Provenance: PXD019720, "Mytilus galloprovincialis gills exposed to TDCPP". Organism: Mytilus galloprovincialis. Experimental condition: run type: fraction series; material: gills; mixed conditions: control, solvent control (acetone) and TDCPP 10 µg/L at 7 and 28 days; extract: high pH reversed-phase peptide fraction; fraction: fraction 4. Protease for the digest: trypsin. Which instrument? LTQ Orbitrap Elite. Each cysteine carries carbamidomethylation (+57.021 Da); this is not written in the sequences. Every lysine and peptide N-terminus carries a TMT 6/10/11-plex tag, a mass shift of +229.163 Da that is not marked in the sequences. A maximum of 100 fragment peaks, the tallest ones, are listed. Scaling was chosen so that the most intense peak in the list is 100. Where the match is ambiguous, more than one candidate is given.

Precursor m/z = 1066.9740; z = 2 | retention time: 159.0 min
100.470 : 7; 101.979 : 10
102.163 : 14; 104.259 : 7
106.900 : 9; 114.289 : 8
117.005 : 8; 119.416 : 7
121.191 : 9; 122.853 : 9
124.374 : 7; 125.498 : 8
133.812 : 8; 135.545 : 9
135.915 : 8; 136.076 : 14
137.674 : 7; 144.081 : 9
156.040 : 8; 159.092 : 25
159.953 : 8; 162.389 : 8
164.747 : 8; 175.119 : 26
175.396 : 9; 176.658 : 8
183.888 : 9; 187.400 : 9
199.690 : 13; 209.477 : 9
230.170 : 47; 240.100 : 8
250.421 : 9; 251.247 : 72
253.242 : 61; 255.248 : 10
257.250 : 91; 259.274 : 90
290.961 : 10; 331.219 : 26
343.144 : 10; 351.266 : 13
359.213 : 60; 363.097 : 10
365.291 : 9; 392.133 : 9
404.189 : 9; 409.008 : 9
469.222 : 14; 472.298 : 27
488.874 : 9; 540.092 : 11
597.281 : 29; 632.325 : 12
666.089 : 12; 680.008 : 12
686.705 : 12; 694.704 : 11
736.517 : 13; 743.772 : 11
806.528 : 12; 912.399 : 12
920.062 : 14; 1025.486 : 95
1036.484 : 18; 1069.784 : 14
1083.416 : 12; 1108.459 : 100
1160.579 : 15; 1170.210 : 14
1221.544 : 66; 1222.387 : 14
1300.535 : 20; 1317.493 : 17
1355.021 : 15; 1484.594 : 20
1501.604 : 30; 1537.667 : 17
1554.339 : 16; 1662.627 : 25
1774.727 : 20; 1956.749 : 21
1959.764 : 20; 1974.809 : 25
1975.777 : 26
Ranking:
  ELCNSCDLWEQMYR | 0.99
Mods: only the fixed ones
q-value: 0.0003
Source protein: F-box protein 36 (MGAL_10B004627, A0A8B6GJP2)
Species: Mytilus galloprovincialis
Residues whose order the peaks leave open: N4-S5, C6-D7, W9-E10, M12-Y13
Identified fragments:
- y1 +R, 175.119
- y3 +MY, 469.222
- y4 +Q, 597.281
- y6 +WE, 912.399
- y7 +L, 1025.486
- y9 +CD, 1300.535
- y11 +NS, 1501.604
- y13 +LC, 1774.727
- b1 +E, 359.213
- b2 +L, 472.298
- b3 +C, 632.325
- b7, 1108.459
- b8 +L, 1221.544
- y11-NH3, 1484.594
- a1, 331.219
- internal-SCD, 363.097
- imm. Y, 136.076
- imm. W, 159.092
- intact tag, 230.170